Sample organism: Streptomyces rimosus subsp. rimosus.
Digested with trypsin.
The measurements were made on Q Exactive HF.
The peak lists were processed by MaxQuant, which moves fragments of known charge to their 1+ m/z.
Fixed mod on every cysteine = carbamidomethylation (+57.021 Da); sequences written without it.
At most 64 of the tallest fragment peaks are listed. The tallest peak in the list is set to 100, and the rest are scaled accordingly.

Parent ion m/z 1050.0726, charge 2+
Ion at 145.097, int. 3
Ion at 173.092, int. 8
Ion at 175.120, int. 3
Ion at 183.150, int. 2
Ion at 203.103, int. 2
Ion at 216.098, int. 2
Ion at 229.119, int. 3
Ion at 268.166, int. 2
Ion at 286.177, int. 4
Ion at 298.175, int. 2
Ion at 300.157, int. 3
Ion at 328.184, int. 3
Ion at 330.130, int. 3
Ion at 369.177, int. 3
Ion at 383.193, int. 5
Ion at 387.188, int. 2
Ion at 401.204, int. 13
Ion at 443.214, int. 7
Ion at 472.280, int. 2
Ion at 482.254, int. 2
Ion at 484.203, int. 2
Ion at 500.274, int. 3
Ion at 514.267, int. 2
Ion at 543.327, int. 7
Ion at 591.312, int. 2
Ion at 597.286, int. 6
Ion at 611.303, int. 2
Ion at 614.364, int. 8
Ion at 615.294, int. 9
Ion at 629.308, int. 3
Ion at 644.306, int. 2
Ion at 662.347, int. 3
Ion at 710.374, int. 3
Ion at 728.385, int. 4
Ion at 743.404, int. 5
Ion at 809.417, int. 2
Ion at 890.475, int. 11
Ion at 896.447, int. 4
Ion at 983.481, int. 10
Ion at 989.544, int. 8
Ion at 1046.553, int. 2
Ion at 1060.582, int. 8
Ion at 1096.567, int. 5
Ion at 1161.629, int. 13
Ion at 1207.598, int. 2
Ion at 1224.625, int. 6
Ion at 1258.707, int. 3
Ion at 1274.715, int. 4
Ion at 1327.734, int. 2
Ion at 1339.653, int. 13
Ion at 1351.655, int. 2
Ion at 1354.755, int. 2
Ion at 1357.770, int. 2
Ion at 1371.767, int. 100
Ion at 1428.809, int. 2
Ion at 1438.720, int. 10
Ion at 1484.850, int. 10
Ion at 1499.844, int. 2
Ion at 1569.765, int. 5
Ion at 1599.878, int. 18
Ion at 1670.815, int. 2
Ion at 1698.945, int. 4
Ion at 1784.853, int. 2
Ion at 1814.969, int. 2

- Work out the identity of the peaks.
  145.097 is a2+, 173.092 is b2+, 175.120 is y1+, 229.119 is int LD, 268.166 is b3-H2O+, 286.177 is b3+, 298.175 is int PTV, 300.157 is int ALD, 330.130 is int DVD, 383.193 is b4-H2O+, 401.204 is b4+, 443.214 is int LDVD, 472.280 is a5+, 500.274 is b5+, 543.327 is y5+, 597.286 is b6-H2O+, 614.364 is y6+, 615.294 is b6+, 710.374 is b7-H2O+, 728.385 is b7+, 743.404 is y7+, 890.475 is y8+, 989.544 is y9+, 1060.582 is y10+, 1161.629 is y11+, 1274.715 is y12+, 1371.767 is y13+, 1484.850 is y14+, 1599.878 is y15+, 1698.945 is y16+

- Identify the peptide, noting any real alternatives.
  TALDVDLPITAVFEAPTVAR
Confidence: firm